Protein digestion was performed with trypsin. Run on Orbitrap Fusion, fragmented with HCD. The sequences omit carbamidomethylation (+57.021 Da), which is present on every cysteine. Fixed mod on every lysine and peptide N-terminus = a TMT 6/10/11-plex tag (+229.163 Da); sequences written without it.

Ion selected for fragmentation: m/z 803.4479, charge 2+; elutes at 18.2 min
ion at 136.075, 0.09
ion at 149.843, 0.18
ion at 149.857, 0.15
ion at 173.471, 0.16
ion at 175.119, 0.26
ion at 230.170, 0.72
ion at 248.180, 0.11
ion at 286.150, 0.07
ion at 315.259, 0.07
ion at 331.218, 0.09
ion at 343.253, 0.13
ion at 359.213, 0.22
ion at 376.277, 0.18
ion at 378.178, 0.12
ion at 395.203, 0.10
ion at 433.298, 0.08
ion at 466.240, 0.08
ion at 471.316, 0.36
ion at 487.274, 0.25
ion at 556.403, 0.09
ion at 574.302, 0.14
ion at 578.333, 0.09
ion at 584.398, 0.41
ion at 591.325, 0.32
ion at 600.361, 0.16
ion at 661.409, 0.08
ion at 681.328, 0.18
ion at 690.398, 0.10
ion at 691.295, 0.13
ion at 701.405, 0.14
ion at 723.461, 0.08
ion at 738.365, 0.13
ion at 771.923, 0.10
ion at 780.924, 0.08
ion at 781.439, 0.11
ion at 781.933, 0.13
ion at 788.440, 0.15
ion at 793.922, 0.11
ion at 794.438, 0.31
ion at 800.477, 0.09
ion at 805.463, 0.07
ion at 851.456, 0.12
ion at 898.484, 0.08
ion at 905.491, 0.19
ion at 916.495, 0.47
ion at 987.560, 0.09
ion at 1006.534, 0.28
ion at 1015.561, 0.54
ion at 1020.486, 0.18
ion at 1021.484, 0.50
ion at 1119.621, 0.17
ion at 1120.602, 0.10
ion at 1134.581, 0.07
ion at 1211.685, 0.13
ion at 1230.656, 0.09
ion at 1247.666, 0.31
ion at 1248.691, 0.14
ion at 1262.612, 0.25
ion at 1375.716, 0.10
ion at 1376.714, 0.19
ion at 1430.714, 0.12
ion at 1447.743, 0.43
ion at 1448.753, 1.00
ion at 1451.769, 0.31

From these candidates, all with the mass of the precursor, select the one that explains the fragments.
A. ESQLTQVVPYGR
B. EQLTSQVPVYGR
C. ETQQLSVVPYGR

Candidate B, EQLTSQVPVYGR.

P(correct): 0.99
Peaks accounted for: 175.12 y1, 395.20 y3, 591.33 y5, 690.40 y6, 905.49 y8, 1006.53 y9, 1119.62 y10, 1247.67 y11, 359.21 b1, 487.27 b2, 600.36 b3, 701.41 b4, 788.44 b5, 916.50 b6, 1015.56 b7, 1211.69 b9, 378.18 y3-NH3, 574.30 y5-NH3, 1230.66 y11-NH3, 898.48 b6-H2O, 331.22 a1, 794.44 precursor-H2O^2, 136.08 immonium Y, 230.17 whole tag